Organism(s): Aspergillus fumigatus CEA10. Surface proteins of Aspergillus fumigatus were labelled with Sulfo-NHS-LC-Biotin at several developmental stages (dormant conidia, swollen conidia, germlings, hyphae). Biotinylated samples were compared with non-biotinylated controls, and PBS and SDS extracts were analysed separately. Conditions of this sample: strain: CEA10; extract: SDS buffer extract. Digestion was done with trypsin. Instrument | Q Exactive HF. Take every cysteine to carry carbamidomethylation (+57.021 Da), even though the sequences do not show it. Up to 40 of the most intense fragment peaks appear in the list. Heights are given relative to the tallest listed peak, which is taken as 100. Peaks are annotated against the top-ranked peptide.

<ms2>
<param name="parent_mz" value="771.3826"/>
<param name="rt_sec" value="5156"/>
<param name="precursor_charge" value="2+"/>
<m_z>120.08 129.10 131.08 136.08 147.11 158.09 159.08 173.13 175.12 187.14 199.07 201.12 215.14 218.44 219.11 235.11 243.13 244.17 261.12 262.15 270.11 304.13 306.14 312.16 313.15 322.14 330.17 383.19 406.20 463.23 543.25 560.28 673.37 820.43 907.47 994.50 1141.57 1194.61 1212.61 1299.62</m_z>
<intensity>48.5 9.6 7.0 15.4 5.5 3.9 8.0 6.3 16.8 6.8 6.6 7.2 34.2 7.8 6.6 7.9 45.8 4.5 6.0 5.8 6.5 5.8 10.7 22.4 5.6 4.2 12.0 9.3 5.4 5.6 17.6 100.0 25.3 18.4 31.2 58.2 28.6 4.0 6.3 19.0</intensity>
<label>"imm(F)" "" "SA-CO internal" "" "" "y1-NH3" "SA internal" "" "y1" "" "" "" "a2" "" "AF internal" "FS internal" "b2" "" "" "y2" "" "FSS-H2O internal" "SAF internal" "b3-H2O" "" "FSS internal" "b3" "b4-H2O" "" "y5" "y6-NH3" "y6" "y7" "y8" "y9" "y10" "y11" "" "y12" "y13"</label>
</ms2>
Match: LESAFSSFLPGGSSR [0.99]
Chemical formula: C68H104N18O23 | Matched intensity: 85% | Bonds covered: 11 of 14 | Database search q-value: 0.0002 | Source protein: HET-C domain-containing protein HetC (KXV57_007937, A0A9P8NE28) | Protein positions: 668-682 | Measured neutral mass: 1540.751 Da | Stretches of unproven order: L1-E2, G11-S13